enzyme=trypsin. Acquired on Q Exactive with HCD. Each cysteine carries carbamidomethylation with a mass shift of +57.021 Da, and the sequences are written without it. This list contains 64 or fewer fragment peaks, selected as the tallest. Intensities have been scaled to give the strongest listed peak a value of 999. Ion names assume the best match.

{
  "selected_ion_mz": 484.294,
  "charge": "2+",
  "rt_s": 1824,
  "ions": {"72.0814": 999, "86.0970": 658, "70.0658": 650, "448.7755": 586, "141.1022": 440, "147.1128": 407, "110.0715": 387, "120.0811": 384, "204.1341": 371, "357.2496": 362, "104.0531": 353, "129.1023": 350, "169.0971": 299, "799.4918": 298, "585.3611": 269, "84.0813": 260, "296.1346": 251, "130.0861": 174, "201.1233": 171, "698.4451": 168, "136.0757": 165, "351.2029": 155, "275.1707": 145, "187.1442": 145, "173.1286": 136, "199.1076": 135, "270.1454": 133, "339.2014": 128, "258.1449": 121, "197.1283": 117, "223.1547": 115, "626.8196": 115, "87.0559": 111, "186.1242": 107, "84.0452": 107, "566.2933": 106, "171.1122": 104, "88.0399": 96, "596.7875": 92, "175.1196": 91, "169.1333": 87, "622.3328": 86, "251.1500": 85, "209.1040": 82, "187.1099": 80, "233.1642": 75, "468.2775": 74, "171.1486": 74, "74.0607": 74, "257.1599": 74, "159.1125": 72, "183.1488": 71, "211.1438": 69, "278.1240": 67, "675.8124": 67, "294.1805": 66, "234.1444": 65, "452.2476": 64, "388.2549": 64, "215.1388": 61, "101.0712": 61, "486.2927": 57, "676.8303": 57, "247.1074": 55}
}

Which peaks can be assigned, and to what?
70.07 (imm(P)), 72.08 (imm(V)), 74.06 (imm(T)), 84.05 (imm(E-H2O)), 84.08 (imm(K-NH3)), 86.10 (imm(L/I)), 129.10 (y_1-H2O), 130.09 (y_1-NH3), 141.10 (a_2), 147.11 (y_1), 169.10 (b_2), 171.11 (internal PT-CO), 183.15 (internal PL-CO), 187.14 (internal TI-CO), 197.13 (internal TI-H2O), 199.11 (internal PT), 211.14 (internal PL), 215.14 (internal TI), 270.15 (b_3), 357.25 (y_3), 448.78 (y_8 2+), 468.28 (y_4-H2O), 486.29 (y_4), 585.36 (y_5), 698.45 (y_6), 799.49 (y_7)

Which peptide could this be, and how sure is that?
APTIVEPLK
Estimated probability: 0.99
Looks chimeric with: VSAHINMMNTFGK, charge 3, m/z 483.90; its peaks: 204.13 (y_2), 258.14 (b_3), 351.20 (y_3), 452.25 (y_4), 566.29 (y_5), 622.33 (b_6)